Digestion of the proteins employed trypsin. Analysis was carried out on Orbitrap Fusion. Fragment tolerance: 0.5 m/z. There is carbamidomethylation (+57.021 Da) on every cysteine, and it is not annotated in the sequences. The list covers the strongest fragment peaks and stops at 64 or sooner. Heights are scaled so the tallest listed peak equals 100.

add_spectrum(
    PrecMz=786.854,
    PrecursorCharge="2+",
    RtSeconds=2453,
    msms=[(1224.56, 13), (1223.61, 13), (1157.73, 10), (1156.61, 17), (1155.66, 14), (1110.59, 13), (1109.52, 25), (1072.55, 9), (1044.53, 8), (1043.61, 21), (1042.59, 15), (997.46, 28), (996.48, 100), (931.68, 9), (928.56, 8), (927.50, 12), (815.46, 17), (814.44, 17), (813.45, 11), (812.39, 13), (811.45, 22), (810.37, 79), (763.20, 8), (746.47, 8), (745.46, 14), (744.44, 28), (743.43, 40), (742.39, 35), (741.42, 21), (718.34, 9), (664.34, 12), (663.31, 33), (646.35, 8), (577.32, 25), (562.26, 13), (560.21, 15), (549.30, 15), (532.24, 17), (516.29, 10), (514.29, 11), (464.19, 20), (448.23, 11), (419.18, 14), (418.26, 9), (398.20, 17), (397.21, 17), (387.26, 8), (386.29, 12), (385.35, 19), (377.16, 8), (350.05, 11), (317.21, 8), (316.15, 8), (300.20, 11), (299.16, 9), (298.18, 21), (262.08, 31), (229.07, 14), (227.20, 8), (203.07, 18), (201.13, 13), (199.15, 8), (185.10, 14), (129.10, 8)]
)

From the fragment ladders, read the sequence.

The neutral mass of the precursor (m/z 786.854, 2+) is 1571.693 Da.

The y-ion series, read from the C-terminus, with a start of 19.018 (water plus a proton):
y2 262.08: +243.06 = a mass that would fit D + K/Q, or E + N, or G + W, or R + S
y3 377.16: +115.08 = D
y4 448.23: +71.07 = A
y5 562.26: +114.03 = N
y6 663.31: +101.05 = T
y7 810.37: +147.06 = F
y8 996.48: +186.11 = W
y9 1109.52: +113.04 = L/I
y10 1223.61: +114.09 = N
Whole peptide (MH+) minus the last y ion: 349.09 = a mass that would fit W + Y

b ladder as read from the N-terminus, with a proton (1.007) as the base:
b2 203.07: +202.06 = a mass that would fit A + M, or D + S, or T + T
b3 350.05: +146.98 = F
b4 464.19: +114.14 = N
b5 577.32: +113.13 = L/I
b6 763.20: +185.88 = W

Reading, N- to C-terminus: [202.06]FNLWFTNAD[243.06] (unresolved stretches are given as masses). I and L are not distinguished.

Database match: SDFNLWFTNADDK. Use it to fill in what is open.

202.06: SD, 202.059 by calculation
243.06: DK, 243.122 by calculation
The peptide's calculated mass is 1571.689 Da.

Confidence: very high, 99%
Fragment ions: y(1)-18 (129.10), b(2)-18 (185.10), b(2) (203.07), y(2) (262.08), b(3) (350.05), y(3) (377.16), y(4) (448.23), b(4) (464.19), a(5) (549.30), b(5)-17 (560.21), y(5) (562.26), b(5) (577.32), y(6) (663.31), y(6) M+1 (664.34), y(12)^2+ (743.43), b(6) (763.20), y(7) (810.37), y(7) M+1 (811.45), y(8) (996.48), y(8) M+1 (997.46), y(9) (1109.52), y(9) M+1 (1110.59), y(10) (1223.61)